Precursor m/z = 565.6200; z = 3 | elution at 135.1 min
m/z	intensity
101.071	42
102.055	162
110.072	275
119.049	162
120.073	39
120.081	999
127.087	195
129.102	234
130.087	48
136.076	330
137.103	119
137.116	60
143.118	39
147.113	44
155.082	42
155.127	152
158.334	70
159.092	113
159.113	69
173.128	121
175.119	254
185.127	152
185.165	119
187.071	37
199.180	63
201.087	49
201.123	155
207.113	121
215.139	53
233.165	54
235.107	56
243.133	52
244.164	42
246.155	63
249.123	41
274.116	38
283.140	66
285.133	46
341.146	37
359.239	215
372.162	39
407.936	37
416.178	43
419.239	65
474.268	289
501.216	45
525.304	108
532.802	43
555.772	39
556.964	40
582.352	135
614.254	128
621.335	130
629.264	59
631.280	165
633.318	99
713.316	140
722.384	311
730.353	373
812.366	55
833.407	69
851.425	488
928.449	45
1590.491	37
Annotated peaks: 175.119 y1 +R, 246.155 y2 +A, 359.239 y3 +I, 474.268 y4 +D, 621.335 y5 +F, 722.384 y6 +T, 851.425 y7 +E, 631.280 b5, 730.353 b6 +V, 833.407 y7-H2O, 614.254 b5-NH3, 185.127 int. IA, 215.139 int. IE-CO, 243.133 int. IE, 249.123 int. TF, 416.178 int. DSNV, 102.055 E immonium, 120.081 F immonium, 159.092 W immonium
Sequence: KWDSNVIETFDIAR selected as M+1 (0.90)
Calculated mass: 1692.8471 Da
Explained intensity: 51%
Backbone bonds with an ion: 9 of 13
Protein match: START domain-containing protein 10 (STARD10, Q9Y365)
Location: 94-107

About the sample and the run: The biological source of the sample is Homo sapiens. The proteins had been digested by trypsin. Fragmentation method: HCD.